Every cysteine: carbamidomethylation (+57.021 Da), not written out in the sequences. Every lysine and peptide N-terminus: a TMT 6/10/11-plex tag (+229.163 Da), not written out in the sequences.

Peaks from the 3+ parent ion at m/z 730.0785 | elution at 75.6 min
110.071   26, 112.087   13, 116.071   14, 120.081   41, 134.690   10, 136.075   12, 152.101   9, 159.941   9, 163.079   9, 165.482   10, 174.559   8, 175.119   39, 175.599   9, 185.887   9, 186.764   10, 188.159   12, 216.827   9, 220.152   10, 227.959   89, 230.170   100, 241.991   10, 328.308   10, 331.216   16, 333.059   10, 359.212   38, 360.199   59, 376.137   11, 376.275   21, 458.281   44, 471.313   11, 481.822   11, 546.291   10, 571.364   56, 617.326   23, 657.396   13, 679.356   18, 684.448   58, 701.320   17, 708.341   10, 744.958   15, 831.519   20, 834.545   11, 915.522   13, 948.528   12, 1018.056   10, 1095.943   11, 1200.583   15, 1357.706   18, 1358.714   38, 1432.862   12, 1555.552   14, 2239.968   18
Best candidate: EVLLFPAMKPEDANR (99%)
Modifications: only the fixed ones
Theoretical neutral mass: 2187.2128 Da
Error: +0.4 ppm
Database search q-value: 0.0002
Residues the ladder does not order: P6-K9, P10-D12, A13-N14
Matched peaks:
110.071   26 "?", 112.087   13 "immonium R-NH3", 116.071   14 "?", 120.081   41 "immonium F", 134.690   10 "?", 136.075   12 "?", 152.101   9 "?", 159.941   9 "?", 163.079   9 "?", 165.482   10 "?", 174.559   8 "?", 175.119   39 "y1", 175.599   9 "?", 185.887   9 "?", 186.764   10 "?", 188.159   12 "?", 216.827   9 "?", 220.152   10 "?", 227.959   89 "?", 230.170   100 "tag ion", 241.991   10 "?", 328.308   10 "?", 331.216   16 "a1", 333.059   10 "?", 359.212   38 "b1", 360.199   59 "y3", 376.137   11 "?", 376.275   21 "?", 458.281   44 "b2", 471.313   11 "?", 481.822   11 "?", 546.291   10 "?", 571.364   56 "b3", 617.326   23 "?", 657.396   13 "internal PAMK", 679.356   18 "y10++", 684.448   58 "b4", 701.320   17 "y6", 708.341   10 "?", 744.958   15 "?", 831.519   20 "b5", 834.545   11 "?", 915.522   13 "?", 948.528   12 "?", 1018.056   10 "?", 1095.943   11 "?", 1200.583   15 "?", 1357.706   18 "y10", 1358.714   38 "?", 1432.862   12 "?", 1555.552   14 "?", 2239.968   18 "?"

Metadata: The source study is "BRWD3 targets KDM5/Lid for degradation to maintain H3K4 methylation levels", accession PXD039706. The sample originates from Drosophila melanogaster. The proteins underwent trypsin digestion. Acquired on Orbitrap Fusion with HCD.